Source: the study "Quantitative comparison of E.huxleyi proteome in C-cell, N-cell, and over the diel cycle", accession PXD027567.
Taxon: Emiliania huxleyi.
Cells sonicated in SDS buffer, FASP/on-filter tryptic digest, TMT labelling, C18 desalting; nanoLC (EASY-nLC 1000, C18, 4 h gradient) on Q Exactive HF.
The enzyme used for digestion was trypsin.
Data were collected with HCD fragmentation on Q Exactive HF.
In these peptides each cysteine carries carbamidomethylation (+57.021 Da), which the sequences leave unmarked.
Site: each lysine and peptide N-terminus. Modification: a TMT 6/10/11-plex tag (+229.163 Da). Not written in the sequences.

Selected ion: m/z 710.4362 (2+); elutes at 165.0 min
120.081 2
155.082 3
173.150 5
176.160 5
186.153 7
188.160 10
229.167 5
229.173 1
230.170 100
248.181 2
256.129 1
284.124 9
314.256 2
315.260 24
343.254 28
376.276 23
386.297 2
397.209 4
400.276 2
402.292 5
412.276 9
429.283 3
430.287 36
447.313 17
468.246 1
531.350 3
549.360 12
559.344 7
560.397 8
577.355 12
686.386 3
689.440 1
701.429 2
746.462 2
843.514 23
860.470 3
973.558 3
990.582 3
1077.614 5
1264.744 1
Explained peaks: 230.170 = whole tag, 430.287 = b2, 343.254 = b1, 315.260 = a1, 376.276 = y1, 843.514 = y6, 447.313 = y2, 549.360 = a3, 577.355 = b3, 412.276 = b2-H2O, 284.124 = internal-PGE, 560.397 = y3, 559.344 = b3-H2O, 402.292 = a2, 1077.614 = y8, 397.209 = internal-PGEL, 860.470 = b6, 973.558 = b7, 155.082 = internal-PG, 990.582 = y7, 746.462 = y5, 120.081 = immonium F, 701.429 = precursor-H2O^2+, 689.440 = y4, 468.246 = internal-PGELA
First choice: ISFPGELAK
Confidence: high, 99%
Modified residues: only the fixed ones
Chemical formula: C61[13C]8H112N12[15N]2O17
Calculated monoisotopic mass: 1418.8539 Da
Error: +2.8 ppm
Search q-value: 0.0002
From protein: Light harvesting protein (Lhcf59, R1BTM8)
Protein positions: 91-99
Species: Emiliania huxleyi
Stretches of unproven order: none